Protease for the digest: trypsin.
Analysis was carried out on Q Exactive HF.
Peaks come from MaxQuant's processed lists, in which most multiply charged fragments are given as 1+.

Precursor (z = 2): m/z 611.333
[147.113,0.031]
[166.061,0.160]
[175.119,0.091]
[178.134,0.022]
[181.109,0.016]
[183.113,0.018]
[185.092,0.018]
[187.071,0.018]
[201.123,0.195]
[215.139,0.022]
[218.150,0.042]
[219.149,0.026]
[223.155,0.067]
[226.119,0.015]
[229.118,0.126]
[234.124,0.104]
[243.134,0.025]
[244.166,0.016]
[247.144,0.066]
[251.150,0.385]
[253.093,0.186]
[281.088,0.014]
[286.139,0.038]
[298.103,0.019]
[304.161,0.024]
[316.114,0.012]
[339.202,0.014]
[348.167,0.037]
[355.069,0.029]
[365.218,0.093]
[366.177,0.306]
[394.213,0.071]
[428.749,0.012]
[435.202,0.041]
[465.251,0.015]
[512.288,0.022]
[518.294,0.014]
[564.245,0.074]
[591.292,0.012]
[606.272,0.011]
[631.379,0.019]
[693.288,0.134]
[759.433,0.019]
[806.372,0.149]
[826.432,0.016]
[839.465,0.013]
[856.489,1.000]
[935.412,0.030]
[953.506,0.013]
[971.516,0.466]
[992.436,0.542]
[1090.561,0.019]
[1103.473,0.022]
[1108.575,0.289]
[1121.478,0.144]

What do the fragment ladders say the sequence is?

From precursor m/z 611.333 and charge 2+, the neutral mass comes to 1220.651 Da.

Start at 19.018 (water plus a proton) and follow the y series from the C-terminus:
y1 175.119: +156.101 = R
y2 304.161: +129.042 = E
y4 518.294: +214.133 = possibly L/I + T (order not shown)
y5 631.379: +113.085 = L/I
y6 759.433: +128.054 = Q
y7 856.489: +97.056 = P
y8 971.516: +115.027 = D
y9 1108.575: +137.059 = H
How far from the last y ion to MH+? 113.08 = L/I

Here is the b series, read from the N-terminus and starting from a proton (1.007):
b2 251.150: +250.143 = possibly H + L/I (order not shown)
b3 366.177: +115.027 = D
b5 591.292: +225.115 = possibly P + Q (order not shown)

The steps fix LHDPQL{214.133}ER, where a mass stands for residues that they leave open. Mass does not tell L from I, so L stands for either.

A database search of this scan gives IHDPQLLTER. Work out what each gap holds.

214.133 Da is LT, whose residues add up to 214.132.
The whole peptide comes to 1220.651 Da, against 1220.651 measured.

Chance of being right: 99%
Annotation: 175.12: y1; 304.16: y2; 518.29: y4; 631.38: y5; 759.43: y6; 856.49: y7; 428.75: y7^2; 971.52: y8; 1108.58: y9; 251.15: b2; 366.18: b3; 591.29: b5; 839.47: y7-NH3; 953.51: y8-H2O; 1090.56: y9-H2O; 348.17: b3-H2O; 223.16: a2; 215.14: int LT; 226.12: int PQ; 253.09: int HD; 339.20: int PQL